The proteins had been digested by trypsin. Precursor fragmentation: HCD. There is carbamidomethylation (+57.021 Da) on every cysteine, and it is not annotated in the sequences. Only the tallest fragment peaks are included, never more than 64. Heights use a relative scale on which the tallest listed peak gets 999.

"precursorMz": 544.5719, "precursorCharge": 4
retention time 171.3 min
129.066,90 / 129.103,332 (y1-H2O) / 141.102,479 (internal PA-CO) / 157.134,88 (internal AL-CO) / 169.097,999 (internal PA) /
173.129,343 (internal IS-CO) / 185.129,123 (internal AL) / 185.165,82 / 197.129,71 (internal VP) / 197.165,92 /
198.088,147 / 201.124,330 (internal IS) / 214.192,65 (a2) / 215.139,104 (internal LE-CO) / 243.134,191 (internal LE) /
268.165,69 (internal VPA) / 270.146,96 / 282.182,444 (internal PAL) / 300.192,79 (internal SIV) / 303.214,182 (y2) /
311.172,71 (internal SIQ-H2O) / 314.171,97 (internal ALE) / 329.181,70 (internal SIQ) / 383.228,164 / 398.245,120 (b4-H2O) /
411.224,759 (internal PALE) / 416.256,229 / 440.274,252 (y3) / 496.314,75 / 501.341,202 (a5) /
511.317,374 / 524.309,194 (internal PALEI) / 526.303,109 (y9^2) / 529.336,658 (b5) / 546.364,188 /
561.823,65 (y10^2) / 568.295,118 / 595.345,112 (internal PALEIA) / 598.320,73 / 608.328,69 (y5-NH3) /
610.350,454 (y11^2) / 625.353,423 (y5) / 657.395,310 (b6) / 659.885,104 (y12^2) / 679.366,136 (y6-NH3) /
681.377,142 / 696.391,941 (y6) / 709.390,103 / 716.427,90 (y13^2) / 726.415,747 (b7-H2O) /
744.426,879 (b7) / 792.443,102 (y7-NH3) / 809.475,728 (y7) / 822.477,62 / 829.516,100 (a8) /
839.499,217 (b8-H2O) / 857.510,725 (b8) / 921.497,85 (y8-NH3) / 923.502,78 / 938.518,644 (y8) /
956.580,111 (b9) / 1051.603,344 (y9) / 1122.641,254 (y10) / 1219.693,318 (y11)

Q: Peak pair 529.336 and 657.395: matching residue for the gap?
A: The two peaks differ by 128.059; this matches glutamine (Q), residue mass 128.059.

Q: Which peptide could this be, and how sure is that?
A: KISSIQSIVPALEIANAHRK [near certain, 99%]